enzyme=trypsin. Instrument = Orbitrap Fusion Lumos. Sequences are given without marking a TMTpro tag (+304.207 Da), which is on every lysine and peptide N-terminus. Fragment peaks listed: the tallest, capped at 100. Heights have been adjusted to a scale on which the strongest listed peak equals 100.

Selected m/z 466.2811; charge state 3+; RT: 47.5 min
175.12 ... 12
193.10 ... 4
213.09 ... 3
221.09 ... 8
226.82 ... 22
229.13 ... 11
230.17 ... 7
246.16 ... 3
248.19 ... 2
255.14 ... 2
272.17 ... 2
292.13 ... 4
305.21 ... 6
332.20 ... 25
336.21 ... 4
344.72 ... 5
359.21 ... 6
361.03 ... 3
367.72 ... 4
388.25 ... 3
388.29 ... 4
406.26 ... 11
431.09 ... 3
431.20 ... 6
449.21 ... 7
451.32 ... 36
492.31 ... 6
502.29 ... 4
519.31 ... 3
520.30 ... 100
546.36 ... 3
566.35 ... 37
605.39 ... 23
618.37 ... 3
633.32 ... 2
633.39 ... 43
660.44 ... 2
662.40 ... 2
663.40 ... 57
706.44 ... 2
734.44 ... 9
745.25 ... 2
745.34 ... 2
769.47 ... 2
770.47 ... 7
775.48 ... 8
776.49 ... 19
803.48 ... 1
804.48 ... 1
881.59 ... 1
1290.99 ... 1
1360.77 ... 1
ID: TNLTPDK [99%]
Chemical formula: C49[13C]14H107N11[15N]4O19
Calculated mass: 1395.8219 Da
Intensity explained: 67%
Cleavages seen: 6 of 6
Neutral mass: 1395.821 Da
Ion assignments: internal-PD 213.09, tag ion 305.21, y3^2 332.20, b1 406.26, y1 451.32, a2 492.31, b2-18 502.29, b2 520.30, y2 566.35, a3 605.39, b3 633.39, y3 663.40, a4 706.44, b4 734.44